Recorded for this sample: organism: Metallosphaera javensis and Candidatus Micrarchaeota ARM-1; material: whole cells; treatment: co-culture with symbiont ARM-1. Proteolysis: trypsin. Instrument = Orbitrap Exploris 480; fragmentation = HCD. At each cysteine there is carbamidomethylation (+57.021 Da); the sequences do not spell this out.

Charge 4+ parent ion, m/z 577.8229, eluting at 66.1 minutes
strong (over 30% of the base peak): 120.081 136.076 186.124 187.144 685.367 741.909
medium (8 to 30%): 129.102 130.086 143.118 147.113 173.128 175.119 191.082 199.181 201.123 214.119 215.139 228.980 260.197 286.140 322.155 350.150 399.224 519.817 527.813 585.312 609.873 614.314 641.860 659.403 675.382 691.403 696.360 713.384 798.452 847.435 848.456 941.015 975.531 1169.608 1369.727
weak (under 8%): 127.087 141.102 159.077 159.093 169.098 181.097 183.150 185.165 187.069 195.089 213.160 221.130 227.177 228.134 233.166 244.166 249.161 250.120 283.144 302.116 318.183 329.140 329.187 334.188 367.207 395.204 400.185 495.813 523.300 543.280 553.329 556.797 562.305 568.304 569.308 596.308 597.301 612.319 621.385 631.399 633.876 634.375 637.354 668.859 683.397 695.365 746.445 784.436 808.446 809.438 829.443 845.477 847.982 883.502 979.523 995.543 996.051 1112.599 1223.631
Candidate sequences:
#1 TLNVDAVIISIGHKGDLGNMLK | 99%
PTMs: none; Elemental formula: C101H174N28O31S; Monoisotopic mass: 2307.2621 Da; Precursor mass error: +0.2 ppm; Share of listed intensity explained: 62%; Bonds covered: 17 of 21; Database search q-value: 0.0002; Observed mass: 2307.262 Da; Residues whose order the peaks leave open: T1-L2, G15-D16, G18-M20
Ion assignments: 129.10 = y1-H2O, 130.09 = y1-NH3, 147.11 = y1, 159.08 = internal-DA-CO, 173.13 = internal-IS-CO, 185.17 = internal-VI-CO, 186.12 = internal-KG, 187.07 = internal-DA, 187.14 = a2, 195.09 = internal-GH, 199.18 = internal-II-CO, 201.12 = internal-IS, 213.16 = internal-VI, 214.12 = internal-NV, 215.14 = b2, 227.18 = internal-II, 228.13 = internal-LN, 260.20 = y2, 286.14 = internal-VDA, 329.19 = b3, 395.20 = internal-SIGH, 399.22 = internal-DAVI, 400.19 = internal-NVDA, 543.28 = b5, 556.80 = y10++, 562.31 = y5, 585.31 = y11++, 596.31 = b6-H2O, 614.31 = b6, 641.86 = y12++, 675.38 = y6, 685.37 = y13++, 695.37 = b7-H2O, 696.36 = b7-NH3, 713.38 = b7, 741.91 = y14++, 798.45 = y15++, 808.45 = b8-H2O, 809.44 = b8-NH3, 847.44 = y8, 847.98 = y16++, 883.50 = y17++, 941.02 = y18++, 975.53 = y9, 1112.60 = y10, 1169.61 = y11, 1369.73 = y13